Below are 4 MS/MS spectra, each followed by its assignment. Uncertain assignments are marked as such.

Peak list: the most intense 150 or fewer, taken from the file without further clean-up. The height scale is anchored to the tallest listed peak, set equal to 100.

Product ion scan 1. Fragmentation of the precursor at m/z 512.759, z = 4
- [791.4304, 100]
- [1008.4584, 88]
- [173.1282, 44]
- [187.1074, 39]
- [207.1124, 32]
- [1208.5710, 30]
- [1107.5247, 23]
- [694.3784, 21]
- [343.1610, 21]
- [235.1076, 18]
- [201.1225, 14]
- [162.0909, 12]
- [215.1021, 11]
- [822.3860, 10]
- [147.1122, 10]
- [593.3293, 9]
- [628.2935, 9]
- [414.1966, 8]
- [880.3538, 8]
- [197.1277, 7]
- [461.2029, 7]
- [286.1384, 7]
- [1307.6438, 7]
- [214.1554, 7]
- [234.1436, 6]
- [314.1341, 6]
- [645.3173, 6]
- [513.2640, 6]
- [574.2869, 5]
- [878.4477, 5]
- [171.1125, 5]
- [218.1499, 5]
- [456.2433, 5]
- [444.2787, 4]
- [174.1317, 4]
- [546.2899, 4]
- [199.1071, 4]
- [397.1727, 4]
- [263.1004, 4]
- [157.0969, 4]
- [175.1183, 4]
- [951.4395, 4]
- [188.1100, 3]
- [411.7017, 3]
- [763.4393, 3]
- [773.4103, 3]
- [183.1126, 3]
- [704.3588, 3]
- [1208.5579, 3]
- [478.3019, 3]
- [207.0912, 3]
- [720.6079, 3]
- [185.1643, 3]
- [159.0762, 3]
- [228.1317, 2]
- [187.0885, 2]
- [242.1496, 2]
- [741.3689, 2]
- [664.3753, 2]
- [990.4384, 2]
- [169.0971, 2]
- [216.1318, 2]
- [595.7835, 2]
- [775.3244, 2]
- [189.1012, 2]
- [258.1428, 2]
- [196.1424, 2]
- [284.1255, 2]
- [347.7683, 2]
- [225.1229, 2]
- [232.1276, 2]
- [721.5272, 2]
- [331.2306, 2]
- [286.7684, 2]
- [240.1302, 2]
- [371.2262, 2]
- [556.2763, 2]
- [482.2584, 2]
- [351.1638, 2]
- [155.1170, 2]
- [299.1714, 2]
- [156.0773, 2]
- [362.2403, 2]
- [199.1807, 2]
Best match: DVQIGDIVTVGEC[+119.0041]RPLSK (prob. 0.40) or something else (prob. 0.60)
Assigned peaks: [(147.1122, "y1"), (234.1436, "y2"), (444.2787, "y4"), (822.3860, "y6"), (411.7017, "y6^2"), (951.4395, "y7"), (1008.4584, "y8"), (1107.5247, "y9"), (1208.5710, "y10"), (1307.6438, "y11"), (215.1021, "b2"), (343.1610, "b3"), (456.2433, "b4"), (628.2935, "b6"), (741.3689, "b7"), (216.1318, "y2-18"), (990.4384, "y8-18"), (595.7835, "y10-18^2"), (645.3173, "y11-18^2"), (187.1074, "a2"), (157.0969, "internal VG"), (171.1125, "internal IG"), (173.1282, "internal VT-28"), (183.1126, "internal VT-18"), (201.1225, "internal VT"), (214.1554, "internal QI-28"), (228.1317, "internal VQ"), (242.1496, "internal QI"), (258.1428, "internal TVG"), (286.1384, "internal IGD"), (299.1714, "internal QIG"), (414.1966, "internal QIGD"), (174.1317, "internal VT-28 isotope"), (188.1100, "a2 isotope")]

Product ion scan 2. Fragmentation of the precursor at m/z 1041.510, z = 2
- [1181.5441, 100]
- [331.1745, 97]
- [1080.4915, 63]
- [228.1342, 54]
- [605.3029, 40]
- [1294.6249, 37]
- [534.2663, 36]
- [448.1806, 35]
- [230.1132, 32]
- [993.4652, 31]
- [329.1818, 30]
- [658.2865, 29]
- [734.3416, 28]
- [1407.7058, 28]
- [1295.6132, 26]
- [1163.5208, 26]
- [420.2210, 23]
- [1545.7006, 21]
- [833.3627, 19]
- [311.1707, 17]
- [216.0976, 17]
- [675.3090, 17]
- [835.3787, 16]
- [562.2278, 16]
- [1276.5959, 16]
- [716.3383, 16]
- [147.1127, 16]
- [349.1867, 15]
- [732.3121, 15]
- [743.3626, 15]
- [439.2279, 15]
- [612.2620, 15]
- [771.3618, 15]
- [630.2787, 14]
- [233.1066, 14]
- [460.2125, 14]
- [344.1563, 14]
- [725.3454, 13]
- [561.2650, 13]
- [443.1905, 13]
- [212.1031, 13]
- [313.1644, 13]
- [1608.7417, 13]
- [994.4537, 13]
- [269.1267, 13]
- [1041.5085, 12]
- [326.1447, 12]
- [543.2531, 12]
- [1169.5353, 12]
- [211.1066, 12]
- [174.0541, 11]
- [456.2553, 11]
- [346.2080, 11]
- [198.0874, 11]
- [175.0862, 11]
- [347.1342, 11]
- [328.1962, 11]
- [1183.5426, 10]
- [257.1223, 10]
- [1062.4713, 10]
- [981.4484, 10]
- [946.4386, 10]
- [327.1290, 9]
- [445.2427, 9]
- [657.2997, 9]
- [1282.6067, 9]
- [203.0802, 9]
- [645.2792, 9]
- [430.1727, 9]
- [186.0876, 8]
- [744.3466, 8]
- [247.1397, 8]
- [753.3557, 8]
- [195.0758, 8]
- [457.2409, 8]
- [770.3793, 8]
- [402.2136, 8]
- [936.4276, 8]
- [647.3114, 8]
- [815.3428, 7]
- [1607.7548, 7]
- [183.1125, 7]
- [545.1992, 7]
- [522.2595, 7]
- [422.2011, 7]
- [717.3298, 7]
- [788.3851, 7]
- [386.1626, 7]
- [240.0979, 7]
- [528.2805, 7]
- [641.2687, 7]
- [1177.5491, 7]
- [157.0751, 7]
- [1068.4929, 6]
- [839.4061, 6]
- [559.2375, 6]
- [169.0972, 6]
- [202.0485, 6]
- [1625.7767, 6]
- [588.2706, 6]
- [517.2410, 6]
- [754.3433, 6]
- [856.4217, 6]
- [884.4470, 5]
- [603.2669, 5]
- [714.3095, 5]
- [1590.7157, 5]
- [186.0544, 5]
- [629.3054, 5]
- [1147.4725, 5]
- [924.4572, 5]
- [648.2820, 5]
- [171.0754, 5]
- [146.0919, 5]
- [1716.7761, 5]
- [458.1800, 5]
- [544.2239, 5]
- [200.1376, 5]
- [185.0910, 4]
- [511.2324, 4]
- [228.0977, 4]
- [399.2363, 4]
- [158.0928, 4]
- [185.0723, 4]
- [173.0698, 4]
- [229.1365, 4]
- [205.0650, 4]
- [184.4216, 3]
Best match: unassigned

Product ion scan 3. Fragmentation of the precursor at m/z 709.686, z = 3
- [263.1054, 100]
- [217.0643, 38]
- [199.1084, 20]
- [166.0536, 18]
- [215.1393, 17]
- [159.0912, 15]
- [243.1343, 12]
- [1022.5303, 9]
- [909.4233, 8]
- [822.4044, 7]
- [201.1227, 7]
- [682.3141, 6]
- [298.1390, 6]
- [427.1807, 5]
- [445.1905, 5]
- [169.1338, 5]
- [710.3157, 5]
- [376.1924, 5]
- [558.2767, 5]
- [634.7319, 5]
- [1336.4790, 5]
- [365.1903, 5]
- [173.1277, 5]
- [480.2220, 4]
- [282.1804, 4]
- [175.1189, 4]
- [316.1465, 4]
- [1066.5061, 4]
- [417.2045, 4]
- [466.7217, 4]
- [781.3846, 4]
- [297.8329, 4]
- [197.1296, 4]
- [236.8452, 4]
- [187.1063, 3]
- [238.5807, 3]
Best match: LEDSLWVSLTDQHVQLPM(ox) (prob. 0.90)
Modified residues: oxidation on M18 | Chemical formula: C94H147N23O31S | Explained intensity: 64% | Order taken from the database: L1-E2, D3-S4, W6-Q15
Assigned peaks: [(166.0536, "y1"), (263.1054, "y2"), (376.1924, "y3"), (243.1343, "b2"), (445.1905, "b4"), (558.2767, "b5"), (199.1084, "y2-64"), (1066.5061, "y9-18"), (427.1807, "b4-18"), (215.1393, "a2"), (173.1277, "internal SL-28"), (187.1063, "internal VS"), (201.1227, "internal SL"), (365.1903, "internal QHV"), (480.2220, "internal DQHV"), (159.0912, "imm W")]

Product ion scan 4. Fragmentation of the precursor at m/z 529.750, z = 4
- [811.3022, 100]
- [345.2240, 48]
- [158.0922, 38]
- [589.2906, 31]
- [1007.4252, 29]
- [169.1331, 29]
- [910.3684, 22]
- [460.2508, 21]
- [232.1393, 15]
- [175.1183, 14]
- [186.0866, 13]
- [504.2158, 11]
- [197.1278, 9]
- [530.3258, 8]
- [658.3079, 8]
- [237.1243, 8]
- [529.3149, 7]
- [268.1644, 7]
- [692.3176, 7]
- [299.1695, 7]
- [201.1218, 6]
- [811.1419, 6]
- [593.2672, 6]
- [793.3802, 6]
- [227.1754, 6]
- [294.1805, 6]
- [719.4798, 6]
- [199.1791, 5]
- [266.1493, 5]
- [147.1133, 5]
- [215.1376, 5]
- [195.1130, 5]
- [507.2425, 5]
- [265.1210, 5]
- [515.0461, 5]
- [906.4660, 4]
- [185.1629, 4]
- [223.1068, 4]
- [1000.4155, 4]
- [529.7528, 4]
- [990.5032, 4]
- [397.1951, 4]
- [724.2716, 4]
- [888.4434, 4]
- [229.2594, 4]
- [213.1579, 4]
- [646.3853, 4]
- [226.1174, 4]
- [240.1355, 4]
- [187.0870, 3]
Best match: NALVSHLDGTTPVC[+119.0041]EDIGR (prob. 0.40) or something else (prob. 0.60)
Assigned peaks: [(175.1183, "y1"), (232.1393, "y2"), (345.2240, "y3"), (460.2508, "y4"), (589.2906, "y5"), (811.3022, "y6"), (910.3684, "y7"), (1007.4252, "y8"), (504.2158, "y8^2"), (186.0866, "b2"), (299.1695, "b3"), (990.5032, "b10-18"), (158.0922, "a2"), (169.1331, "internal PV-28"), (185.1629, "internal LV-28"), (197.1278, "internal PV"), (213.1579, "internal LV")]

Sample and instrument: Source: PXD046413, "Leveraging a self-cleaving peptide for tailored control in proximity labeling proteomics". The origin of the sample is Homo sapiens. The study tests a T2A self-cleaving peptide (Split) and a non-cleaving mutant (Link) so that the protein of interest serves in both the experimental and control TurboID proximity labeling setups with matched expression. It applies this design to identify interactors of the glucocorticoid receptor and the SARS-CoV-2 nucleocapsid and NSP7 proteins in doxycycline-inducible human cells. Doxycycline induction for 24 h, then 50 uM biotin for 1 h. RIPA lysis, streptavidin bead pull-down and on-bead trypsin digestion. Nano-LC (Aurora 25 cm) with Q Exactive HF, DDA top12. The sample was digested using trypsin. Recorded on Q Exactive HF. The software merged each recognised isotope cluster into one peak at charge 1.